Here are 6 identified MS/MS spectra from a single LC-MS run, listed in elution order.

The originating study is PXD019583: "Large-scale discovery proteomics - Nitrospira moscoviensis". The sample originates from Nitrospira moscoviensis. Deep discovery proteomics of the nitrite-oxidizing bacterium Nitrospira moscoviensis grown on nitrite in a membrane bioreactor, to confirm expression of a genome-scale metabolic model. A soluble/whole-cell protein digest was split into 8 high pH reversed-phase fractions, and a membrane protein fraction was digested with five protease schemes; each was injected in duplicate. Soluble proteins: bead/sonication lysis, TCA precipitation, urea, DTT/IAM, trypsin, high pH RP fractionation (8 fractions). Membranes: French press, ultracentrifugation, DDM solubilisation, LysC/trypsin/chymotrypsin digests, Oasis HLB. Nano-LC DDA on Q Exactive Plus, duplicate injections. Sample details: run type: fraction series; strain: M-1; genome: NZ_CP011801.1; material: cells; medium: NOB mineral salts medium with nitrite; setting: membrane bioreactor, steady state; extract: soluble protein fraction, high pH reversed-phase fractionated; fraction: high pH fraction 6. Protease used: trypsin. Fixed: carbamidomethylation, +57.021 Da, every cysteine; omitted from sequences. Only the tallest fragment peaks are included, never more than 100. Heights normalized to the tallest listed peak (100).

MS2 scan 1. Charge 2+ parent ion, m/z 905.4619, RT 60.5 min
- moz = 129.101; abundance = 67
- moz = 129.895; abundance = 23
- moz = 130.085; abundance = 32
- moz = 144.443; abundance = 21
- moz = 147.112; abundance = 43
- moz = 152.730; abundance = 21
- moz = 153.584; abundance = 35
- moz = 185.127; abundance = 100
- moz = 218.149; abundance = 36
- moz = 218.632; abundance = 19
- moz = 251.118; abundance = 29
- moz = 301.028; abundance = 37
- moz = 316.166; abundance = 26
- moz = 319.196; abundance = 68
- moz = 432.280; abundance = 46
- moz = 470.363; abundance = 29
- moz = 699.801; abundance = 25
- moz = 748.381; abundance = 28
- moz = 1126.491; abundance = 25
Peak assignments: y1 = 147.112, y2 = 218.149, y3 = 319.196, y4 = 432.280, b2 = 185.127, b3 = 316.166, y1-H2O = 129.101, y1-NH3 = 130.085
Best candidate: IAMFCNVEKDAVITAK
Confidence: high, 90%
Other contenders: -
Elemental formula: C79H132N20O24S2 | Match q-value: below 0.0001 | Residues whose order the peaks leave open: I1-A2, F4-V12

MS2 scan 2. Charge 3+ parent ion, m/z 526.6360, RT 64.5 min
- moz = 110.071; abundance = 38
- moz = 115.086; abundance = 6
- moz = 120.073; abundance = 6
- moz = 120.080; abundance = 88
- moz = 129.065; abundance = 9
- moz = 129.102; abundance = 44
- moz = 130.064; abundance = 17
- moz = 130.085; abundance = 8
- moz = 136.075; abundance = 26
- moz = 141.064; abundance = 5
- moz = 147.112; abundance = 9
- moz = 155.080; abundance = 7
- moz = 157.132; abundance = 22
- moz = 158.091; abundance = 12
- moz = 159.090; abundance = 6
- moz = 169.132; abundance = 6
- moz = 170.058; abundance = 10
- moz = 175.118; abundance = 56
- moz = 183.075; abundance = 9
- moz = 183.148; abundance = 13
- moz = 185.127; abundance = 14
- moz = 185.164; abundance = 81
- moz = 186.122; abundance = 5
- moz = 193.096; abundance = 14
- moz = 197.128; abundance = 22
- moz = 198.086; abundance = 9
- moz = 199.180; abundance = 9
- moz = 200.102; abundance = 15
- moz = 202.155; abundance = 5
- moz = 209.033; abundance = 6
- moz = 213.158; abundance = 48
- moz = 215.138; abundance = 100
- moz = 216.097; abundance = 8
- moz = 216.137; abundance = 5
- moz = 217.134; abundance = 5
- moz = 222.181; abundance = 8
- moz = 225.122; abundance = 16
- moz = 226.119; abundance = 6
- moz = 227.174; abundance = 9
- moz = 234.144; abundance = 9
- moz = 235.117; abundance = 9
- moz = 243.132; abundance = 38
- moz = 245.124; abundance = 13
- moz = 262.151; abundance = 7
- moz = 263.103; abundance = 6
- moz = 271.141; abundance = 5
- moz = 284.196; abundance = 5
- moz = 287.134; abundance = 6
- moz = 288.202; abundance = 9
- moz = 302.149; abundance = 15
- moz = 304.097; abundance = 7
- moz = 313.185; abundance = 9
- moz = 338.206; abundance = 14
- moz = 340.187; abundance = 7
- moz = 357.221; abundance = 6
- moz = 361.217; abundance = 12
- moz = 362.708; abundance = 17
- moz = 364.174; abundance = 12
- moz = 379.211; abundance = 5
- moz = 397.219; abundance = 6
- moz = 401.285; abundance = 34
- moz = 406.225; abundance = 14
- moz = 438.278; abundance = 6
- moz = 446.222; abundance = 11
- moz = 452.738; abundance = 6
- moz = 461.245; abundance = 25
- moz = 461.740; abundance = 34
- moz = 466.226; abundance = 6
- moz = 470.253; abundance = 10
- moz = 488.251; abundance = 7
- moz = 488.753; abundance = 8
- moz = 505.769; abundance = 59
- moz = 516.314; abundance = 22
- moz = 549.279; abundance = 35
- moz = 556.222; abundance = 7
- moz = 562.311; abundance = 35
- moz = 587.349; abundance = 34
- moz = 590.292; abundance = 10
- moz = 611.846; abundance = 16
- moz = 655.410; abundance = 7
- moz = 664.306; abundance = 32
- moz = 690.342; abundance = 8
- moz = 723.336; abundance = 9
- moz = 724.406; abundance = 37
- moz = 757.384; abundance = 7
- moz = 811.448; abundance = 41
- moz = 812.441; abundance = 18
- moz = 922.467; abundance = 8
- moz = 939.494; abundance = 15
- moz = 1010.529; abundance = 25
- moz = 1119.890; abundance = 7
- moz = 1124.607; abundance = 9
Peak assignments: y1 = 175.118, y2 = 288.202, y3 = 401.285, y4 = 516.314, y5 = 587.349, y6 = 724.406, y6²⁺ = 362.708, y7 = 811.448, y7²⁺ = 406.225, y8 = 939.494, y8²⁺ = 470.253, y9 = 1010.529, y9²⁺ = 505.769, y10²⁺ = 562.311, y11²⁺ = 611.846, b2 = 243.132, y1-NH3 = 158.091, y7-H2O²⁺ = 397.219, y8-NH3 = 922.467, y8-H2O²⁺ = 461.245, y8-NH3²⁺ = 461.740, b2-H2O = 225.122, b3-H2O = 338.206, a2 = 215.138, int(LA-CO) = 157.132, int(LA) = 185.127, int(LV-CO) = 185.164, int(QS-H2O) = 198.086, int(LL-CO) = 199.180, int(AQ) = 200.102, int(LV) = 213.158, int(QS) = 216.097, int(LL) = 227.174, int(VLA) = 284.196, int(AQS) = 287.134, int(LAQ) = 313.185, H immonium = 110.071
Best candidate: ELLVLAQSHADLIR
Confidence: very high, 99%
Other contenders: -
Elemental formula: C70H120N20O21 | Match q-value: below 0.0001 | Residues whose order the peaks leave open: E1-L2

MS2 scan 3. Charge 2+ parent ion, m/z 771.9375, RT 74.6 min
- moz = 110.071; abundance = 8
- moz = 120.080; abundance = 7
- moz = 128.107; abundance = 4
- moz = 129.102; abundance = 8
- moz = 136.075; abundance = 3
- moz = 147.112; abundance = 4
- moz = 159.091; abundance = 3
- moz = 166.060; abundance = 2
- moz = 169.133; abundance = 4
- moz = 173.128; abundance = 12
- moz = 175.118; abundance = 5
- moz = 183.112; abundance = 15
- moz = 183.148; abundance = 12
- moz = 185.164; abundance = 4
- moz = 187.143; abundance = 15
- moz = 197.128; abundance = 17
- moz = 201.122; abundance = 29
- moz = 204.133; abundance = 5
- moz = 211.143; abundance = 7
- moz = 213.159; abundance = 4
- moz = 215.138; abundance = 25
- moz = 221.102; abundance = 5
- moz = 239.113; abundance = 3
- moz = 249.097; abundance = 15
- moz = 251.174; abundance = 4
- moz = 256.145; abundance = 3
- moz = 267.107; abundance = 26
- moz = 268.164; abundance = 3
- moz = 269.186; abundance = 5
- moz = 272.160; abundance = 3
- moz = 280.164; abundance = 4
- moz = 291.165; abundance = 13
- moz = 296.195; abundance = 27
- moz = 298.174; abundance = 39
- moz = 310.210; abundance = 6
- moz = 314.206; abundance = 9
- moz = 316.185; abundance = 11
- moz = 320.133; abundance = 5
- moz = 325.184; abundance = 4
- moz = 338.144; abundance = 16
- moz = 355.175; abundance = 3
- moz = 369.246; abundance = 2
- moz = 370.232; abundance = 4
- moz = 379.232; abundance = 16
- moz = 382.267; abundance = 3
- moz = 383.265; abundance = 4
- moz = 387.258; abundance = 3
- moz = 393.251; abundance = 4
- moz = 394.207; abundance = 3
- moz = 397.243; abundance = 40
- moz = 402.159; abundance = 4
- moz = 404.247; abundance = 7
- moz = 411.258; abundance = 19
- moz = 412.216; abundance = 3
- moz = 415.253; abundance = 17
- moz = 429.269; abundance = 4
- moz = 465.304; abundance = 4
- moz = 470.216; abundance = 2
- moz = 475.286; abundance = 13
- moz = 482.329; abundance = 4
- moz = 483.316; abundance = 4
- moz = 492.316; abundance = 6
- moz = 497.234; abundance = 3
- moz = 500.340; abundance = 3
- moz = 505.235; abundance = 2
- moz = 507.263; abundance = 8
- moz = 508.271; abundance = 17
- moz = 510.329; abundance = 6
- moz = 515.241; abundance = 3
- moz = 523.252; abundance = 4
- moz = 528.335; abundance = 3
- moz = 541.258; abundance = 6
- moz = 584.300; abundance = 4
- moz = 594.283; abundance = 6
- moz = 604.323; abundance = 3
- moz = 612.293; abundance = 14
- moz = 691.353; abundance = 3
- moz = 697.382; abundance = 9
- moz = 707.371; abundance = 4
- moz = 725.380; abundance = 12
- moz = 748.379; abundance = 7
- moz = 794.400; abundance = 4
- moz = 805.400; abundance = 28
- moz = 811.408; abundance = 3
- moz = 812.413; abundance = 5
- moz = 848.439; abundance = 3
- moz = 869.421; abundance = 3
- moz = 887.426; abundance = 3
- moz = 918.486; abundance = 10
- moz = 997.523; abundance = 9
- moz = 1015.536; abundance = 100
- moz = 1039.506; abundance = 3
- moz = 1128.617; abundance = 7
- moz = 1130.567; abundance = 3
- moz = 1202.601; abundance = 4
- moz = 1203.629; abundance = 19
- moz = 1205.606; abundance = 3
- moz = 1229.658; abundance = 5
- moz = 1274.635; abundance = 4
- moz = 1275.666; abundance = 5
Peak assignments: y1 = 147.112, y2 = 204.133, y3 = 291.165, y4 = 404.247, y5 = 475.286, y6 = 604.323, y7 = 691.353, y8 = 748.379, y9 = 805.400, y10 = 918.486, y11 = 1015.536, y11²⁺ = 508.271, y12 = 1128.617, y13 = 1229.658, b2 = 201.122, b3 = 314.206, b4 = 415.253, b5 = 528.335, y1-H2O = 129.102, y11-H2O = 997.523, b2-H2O = 183.112, b3-H2O = 296.195, b4-H2O = 397.243, b5-H2O = 510.329, a2 = 173.128, a4 = 387.258, a5 = 500.340, int(LP-CO) = 183.148, int(TL-CO) = 187.143, int(TL-H2O) = 197.128, int(LP) = 211.143, int(TL) = 215.138, int(PLG) = 268.164, int(ALS) = 272.160, int(TLT-H2O) = 298.174, int(TLT) = 316.185, int(PLGG) = 325.184, int(PLGGS) = 412.216, int(TLTL) = 429.269, int(PLGGSE) = 541.258
Best candidate: VTLTLPLGGSEALSGK
Confidence: very high, 99%
Other contenders: -
Elemental formula: C68H119N17O23 | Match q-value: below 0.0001 | Residues whose order the peaks leave open: V1-T2

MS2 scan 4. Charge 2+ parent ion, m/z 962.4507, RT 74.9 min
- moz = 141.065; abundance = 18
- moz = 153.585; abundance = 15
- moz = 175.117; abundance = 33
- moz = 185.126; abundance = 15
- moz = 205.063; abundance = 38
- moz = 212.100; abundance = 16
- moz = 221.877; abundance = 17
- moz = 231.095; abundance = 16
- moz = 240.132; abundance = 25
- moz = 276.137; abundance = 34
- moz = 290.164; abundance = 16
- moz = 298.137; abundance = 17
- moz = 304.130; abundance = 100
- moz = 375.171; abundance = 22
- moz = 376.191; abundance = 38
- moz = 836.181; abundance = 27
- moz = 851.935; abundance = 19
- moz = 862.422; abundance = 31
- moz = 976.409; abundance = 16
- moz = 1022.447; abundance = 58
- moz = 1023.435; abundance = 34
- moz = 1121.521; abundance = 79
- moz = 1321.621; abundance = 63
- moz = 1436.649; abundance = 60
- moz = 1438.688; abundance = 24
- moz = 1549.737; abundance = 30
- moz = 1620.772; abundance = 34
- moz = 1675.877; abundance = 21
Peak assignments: y1 = 175.117, y4 = 376.191, y9 = 862.422, y10 = 1022.447, y11 = 1121.521, y13 = 1321.621, y14 = 1436.649, y15 = 1549.737, y16 = 1620.772, b2 = 205.063, b3 = 304.130, b4 = 375.171, b2-CH4SO = 141.065, b3-CH4SO = 240.132, a3 = 276.137, int(AL) = 185.126
Best candidate: M[Oxidation]GVALDSIVCGGCIVSGGR
Confidence: very high, 99%
Other contenders: -
Elemental formula: C77H134N24O27S3 | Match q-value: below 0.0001 | Residues whose order the peaks leave open: M1-G2, S7-I8, G11-V15, S16-G18

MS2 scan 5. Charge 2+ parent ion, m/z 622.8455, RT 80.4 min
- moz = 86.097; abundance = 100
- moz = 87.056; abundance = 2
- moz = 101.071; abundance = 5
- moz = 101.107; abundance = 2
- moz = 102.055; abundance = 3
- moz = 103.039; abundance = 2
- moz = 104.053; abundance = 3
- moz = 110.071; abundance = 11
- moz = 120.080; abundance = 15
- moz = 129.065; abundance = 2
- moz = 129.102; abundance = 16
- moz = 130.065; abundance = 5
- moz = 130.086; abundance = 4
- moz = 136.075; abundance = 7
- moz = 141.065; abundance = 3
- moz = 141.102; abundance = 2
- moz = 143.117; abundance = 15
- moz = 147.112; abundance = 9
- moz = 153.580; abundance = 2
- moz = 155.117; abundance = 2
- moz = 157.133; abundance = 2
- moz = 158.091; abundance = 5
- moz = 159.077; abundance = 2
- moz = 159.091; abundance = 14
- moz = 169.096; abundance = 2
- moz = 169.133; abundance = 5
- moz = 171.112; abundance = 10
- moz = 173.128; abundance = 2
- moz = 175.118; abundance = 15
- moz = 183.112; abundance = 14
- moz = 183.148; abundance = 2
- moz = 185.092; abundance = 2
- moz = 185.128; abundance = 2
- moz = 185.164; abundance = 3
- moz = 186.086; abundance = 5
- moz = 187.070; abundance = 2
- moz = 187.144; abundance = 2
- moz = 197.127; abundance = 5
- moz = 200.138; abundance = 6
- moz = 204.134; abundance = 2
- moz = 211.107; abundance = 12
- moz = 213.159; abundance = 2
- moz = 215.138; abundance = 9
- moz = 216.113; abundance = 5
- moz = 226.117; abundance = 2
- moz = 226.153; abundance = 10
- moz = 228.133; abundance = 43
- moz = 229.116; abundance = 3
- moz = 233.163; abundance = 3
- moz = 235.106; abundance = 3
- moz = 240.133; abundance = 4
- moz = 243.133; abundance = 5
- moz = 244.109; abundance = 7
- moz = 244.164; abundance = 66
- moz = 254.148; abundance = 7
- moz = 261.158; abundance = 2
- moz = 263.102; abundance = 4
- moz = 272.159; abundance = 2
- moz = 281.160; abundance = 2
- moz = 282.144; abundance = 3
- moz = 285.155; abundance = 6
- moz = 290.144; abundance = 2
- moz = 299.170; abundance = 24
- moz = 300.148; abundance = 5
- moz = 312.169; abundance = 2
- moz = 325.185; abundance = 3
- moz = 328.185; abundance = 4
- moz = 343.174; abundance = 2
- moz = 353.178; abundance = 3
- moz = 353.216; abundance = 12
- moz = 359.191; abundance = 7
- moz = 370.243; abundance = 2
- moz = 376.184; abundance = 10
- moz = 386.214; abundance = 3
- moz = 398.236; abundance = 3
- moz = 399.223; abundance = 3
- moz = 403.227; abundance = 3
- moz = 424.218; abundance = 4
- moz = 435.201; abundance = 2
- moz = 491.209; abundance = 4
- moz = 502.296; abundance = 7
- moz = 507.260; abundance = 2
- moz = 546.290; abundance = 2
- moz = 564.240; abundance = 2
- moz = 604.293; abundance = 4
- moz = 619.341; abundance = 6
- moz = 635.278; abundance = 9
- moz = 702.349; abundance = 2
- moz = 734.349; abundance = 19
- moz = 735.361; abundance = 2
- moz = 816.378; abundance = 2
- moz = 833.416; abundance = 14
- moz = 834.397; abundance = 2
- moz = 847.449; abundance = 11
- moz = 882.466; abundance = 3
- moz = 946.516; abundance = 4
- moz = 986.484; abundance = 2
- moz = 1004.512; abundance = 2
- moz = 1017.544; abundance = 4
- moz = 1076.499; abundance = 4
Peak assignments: y1 = 147.112, y2 = 244.164, y3 = 359.191, y5 = 619.341, y7 = 847.449, y8 = 946.516, b2 = 228.133, b3 = 299.170, b4 = 398.236, y1-H2O = 129.102, y1-NH3 = 130.086, y2-H2O = 226.153, b2-NH3 = 211.107, b3-H2O = 281.160, b3-NH3 = 282.144, a2 = 200.138, a4 = 370.243, int(AV-CO) = 143.117, int(NA-CO) = 158.091, int(AV) = 171.112, int(VL-CO) = 185.164, int(NA) = 186.086, int(VL) = 213.159, int(LD) = 229.116, int(FI-CO) = 233.163, int(DF-CO) = 235.106, int(FI) = 261.158, int(DF) = 263.102, int(NAV) = 285.155, int(VLD) = 328.185, int(LDF) = 376.184, int(AVLD) = 399.223, int(DFID) = 491.209, L/I immonium = 86.097, N immonium = 87.056, K immonium = 101.107, F immonium = 120.080
Best candidate: LNAVLDFIDPK
Confidence: very high, 99%
Other contenders: -
Elemental formula: C58H93N13O17 | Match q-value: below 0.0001 | Residues whose order the peaks leave open: L1-N2, L5-D6, F7-I8

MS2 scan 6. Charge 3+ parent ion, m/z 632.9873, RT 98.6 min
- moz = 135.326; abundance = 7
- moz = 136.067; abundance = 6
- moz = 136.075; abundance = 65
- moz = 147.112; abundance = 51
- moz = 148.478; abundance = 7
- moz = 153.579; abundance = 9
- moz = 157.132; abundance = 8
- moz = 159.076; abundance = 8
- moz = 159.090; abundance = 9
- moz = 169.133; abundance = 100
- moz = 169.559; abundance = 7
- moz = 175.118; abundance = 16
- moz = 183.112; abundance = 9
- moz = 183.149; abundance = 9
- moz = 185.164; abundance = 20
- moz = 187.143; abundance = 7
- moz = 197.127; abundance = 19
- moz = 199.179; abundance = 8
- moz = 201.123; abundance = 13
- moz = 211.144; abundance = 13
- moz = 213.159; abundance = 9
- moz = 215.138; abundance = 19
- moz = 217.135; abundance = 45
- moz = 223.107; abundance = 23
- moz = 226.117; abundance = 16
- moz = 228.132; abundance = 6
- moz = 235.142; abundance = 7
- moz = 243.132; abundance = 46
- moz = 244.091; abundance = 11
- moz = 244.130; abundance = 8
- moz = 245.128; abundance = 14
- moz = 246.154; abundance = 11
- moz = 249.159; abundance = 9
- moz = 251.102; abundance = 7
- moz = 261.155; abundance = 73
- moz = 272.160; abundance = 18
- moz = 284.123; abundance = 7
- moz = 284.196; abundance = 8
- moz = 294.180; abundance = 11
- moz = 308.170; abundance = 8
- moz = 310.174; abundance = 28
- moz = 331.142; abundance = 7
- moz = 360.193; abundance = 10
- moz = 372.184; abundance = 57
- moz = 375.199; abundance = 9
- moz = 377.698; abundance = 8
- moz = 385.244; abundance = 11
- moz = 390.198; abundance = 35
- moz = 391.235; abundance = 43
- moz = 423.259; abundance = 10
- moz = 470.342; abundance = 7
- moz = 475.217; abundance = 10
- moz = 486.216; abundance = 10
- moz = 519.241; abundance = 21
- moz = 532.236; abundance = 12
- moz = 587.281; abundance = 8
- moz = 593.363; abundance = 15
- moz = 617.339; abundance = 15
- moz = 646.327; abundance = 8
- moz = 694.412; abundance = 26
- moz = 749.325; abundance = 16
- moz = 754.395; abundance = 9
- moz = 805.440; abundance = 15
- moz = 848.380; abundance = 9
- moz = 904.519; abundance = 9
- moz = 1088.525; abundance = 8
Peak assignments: y1 = 147.112, y2 = 294.180, y3 = 391.235, y5²⁺ = 310.174, y7 = 805.440, b2 = 245.128, a2 = 217.135, int(GHL) = 308.170, Y immonium = 136.075
Best candidate: LMDYYGHLVSVIDPFK
Confidence: high, 90%
Other contenders: -
Elemental formula: C90H133N19O24S | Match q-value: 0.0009 | Residues whose order the peaks leave open: L1-M2, D3-V9, S10-V11, I12-D13
Likely also present: IPVYDGTLDNITGILYK (3+), giving b2 = 211.144, y3 = 423.259, y5 = 593.363, y6 = 694.412, b10 = 1088.525